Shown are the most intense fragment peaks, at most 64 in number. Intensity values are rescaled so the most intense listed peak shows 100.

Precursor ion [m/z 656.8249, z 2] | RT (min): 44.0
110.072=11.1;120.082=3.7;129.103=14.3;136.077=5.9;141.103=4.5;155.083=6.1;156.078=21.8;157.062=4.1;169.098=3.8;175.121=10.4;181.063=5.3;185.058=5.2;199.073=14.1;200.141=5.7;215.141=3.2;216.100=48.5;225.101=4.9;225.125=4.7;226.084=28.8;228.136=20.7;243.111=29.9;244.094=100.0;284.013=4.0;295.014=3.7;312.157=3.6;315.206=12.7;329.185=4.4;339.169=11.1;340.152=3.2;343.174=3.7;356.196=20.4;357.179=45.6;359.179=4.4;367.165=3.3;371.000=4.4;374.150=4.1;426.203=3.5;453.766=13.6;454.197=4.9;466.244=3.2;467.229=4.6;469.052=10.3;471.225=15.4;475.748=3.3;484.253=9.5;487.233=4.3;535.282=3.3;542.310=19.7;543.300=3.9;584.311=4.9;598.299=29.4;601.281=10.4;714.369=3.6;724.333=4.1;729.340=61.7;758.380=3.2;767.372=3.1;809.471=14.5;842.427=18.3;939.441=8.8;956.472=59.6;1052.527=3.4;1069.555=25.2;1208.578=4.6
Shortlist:
  NEINIMNQLSH (99%)
Mods: none
Calculated mass: 1311.6241 Da
Intensity explained: 73%
Observed mass: 1311.635 Da
What each peak is:
244.094	b2
729.340	y6
956.472	y8
216.100	a2
357.179	b3
243.111	y2
598.299	y5
226.084	b2-H2O
1069.555	y9
156.078	y1
228.136	internal-IN
356.196	y3
842.427	y7
471.225	b4
339.169	b3-H2O
110.072	immonium H
484.253	y4
939.441	b8-H2O
200.141	internal-IN-CO
584.311	b5
225.101	y2-H2O
454.197	b4-NH3
467.229	y4-NH3
329.185	a3
359.179	internal-NIM
374.150	internal-MNQ
1052.527	b9-H2O
535.282	y9++
466.244	y4-H2O
340.152	b3-NH3

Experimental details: Species: Homo sapiens. Peptide fragmentation: HCD.